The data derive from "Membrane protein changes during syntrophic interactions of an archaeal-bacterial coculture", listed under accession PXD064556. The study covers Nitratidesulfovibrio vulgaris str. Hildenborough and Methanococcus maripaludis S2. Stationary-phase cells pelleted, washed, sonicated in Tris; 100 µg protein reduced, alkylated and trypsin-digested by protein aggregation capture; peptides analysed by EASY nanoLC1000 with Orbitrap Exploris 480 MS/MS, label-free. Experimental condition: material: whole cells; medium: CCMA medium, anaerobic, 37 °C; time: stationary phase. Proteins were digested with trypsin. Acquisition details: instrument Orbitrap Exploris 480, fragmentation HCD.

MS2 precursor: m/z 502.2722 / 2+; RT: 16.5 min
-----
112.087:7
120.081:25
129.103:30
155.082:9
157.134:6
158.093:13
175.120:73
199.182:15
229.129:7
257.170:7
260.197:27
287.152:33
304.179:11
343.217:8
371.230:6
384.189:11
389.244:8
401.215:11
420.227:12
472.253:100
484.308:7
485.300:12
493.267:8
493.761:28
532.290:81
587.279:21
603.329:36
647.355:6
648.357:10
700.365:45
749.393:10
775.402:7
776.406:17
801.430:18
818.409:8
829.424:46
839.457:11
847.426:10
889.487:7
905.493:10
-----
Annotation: 112.087 R-17 immonium; 120.081 F immonium; 158.093 y1-17; 175.120 y1; 287.152 b2-17; 304.179 b2; 384.189 y3-17; 401.215 y3; 420.227 y7-17^2; 472.253 y4; 493.267 prec-18^2; 493.761 prec-17^2; 532.290 b4; 587.279 y5; 603.329 b5; 801.430 a7; 829.424 b7
Candidate: FRLDAPER
ID confidence: 99%
Mods: none; Matched intensity: 65%; Bond coverage: 5 of 7; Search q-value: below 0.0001; From protein: ThiH protein (thiH, Q72AA4); Species: Nitratidesulfovibrio vulgaris; Order not fixed by the main ion series: F1-R2, P6-E7